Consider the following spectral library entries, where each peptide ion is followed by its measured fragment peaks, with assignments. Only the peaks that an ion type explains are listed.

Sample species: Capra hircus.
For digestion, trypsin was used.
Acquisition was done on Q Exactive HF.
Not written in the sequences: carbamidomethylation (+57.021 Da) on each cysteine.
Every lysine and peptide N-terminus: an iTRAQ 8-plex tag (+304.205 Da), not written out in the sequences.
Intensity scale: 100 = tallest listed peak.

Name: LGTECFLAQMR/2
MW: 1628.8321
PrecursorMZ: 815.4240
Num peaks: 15
101.072 18 imm. Q
158.093 17 y1-NH3
175.119 99 y1
289.135 19 y2-NH3
390.301 21 a1
418.293 48 b1
421.187 17 int. CFL
475.313 23 b2
505.254 31 y4
618.341 18 y5
865.431 21 b5
925.432 45 y7
1054.486 17 y8
1155.532 21 y9
1212.551 100 y10
Confidence: 99%

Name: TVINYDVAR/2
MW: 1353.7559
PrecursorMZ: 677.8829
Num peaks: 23
112.087 11 imm. R-NH3
136.076 17 imm. Y
158.092 16 y1-NH3
175.119 88 y1
228.134 15 int. IN
229.129 22 y2-NH3
246.156 15 y2
278.114 16 int. NY
345.224 100 y3
393.140 18 int. NYD
406.256 31 b1
443.225 9 y4-NH3
487.315 12 b2-H2O
505.324 32 b2
506.226 10 int. INYD
618.411 15 b3
623.315 13 y5
720.333 13 y6-NH3
732.454 18 b4
737.358 30 y6
850.440 40 y7
949.510 44 y8
1010.543 21 b6
Confidence: 99%

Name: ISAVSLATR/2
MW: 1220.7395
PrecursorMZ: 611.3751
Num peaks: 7
175.119 60 y1
259.141 18 y2-NH3
418.293 34 b1
547.321 24 y5
646.390 20 y6
717.429 22 y7
804.457 100 y8
Confidence: 99%